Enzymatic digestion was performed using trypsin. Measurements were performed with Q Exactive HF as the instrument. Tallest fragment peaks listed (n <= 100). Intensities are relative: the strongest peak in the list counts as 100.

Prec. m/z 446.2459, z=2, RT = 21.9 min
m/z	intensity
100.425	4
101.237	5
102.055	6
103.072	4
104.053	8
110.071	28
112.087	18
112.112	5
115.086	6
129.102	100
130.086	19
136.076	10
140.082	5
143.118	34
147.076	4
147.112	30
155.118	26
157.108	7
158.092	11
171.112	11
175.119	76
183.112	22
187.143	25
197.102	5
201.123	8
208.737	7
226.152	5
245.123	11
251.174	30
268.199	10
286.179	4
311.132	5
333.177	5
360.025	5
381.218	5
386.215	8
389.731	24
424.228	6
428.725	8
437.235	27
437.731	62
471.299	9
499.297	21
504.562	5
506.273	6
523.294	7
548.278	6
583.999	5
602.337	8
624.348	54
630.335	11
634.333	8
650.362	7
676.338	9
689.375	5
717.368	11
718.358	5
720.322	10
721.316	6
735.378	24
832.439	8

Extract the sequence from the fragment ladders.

Charge 2+ and m/z 446.2459 put the neutral mass of the precursor at 890.477 Da.

Beginning at water plus a proton (19.018), read the y ions from the C-terminus:
y1 175.119: +156.101 = R
y? 506.273: +331.154 = a gap, not read here
y? 634.333: +128.060 = Q
y? 735.378: +101.045 = T
The last y ion falls 156.11 short of MH+, which corresponds to R

b ladder, read from the N-terminal end, beginning with a proton (1.007):
b? 386.215: +385.208 = a gap, not read here
b? 499.297: +113.082 = L/I
b? 630.335: +131.038 = M
b? 717.368: +87.033 = S
Gap from the last b ion to MH+ - H2O: 156.11 = R

The matching peptide is RTQIMSR; 890.476 Da is its calculated mass. The masses do not tell L from I, so that choice is not read from the ladders.

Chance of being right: 99%
Annotation:
* 104.053 = immonium M
* 112.087 = immonium R-NH3
* 157.108 = y(1)-H2O
* 158.092 = y(1)-NH3
* 175.119 = y(1)
* 245.123 = y(2)-NH3
* 386.215 = b(3)
* 437.235 = precursor-H2O^2
* 437.731 = precursor-NH3^2
* 471.299 = a(4)
* 499.297 = b(4)
* 506.273 = y(4)
* 630.335 = b(5)
* 634.333 = y(5)
* 689.375 = a(6)
* 717.368 = b(6)
* 718.358 = y(6)-NH3
* 735.378 = y(6)